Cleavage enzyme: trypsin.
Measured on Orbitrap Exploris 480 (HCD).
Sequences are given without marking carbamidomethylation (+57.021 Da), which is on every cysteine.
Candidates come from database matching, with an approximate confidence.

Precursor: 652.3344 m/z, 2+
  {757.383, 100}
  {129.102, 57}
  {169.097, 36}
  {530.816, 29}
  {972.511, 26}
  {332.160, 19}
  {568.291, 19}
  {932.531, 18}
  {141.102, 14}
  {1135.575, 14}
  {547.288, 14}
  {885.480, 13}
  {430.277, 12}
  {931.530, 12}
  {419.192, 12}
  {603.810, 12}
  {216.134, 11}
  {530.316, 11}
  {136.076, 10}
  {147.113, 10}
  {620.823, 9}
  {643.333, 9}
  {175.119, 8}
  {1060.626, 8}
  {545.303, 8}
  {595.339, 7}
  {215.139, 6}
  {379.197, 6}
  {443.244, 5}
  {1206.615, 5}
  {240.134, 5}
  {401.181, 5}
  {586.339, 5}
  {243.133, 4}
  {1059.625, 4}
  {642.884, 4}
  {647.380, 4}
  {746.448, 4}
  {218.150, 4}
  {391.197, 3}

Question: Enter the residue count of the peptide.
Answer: 12 residues in total.

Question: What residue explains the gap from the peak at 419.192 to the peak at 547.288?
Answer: That is a gap of 128.096, so it matches lysine (K) (residue mass 128.095).

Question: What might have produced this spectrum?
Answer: PAYSKPDDAALR [99%]

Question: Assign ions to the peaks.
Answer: 136.076 [imm. Y], 141.102 [a2], 169.097 [b2], 175.119 [y1], 216.134 [internal-SK], 332.160 [b3], 379.197 [y7^2+], 391.197 [a4], 401.181 [b4-18], 419.192 [b4], 430.277 [y4], 443.244 [y8^2+], 545.303 [y5], 547.288 [b5], 568.291 [y10^2+], 603.810 [y11^2+], 643.333 [prec-18^2+], 757.383 [y7], 885.480 [y8], 972.511 [y9], 1135.575 [y10], 1206.615 [y11]

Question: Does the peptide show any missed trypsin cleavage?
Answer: None present.

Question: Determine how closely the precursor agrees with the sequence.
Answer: The calculated m/z comes out at 652.3357, for an error of -2.0 ppm.

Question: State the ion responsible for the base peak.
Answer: What appears at m/z 757.383 is y7, namely the last 7 residues (PDDAALR), charge 1+.

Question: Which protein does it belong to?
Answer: Multifunctional fusion protein (msrB, A0A4Q5HC66, Bacteroides intestinalis), residues 206 to 217.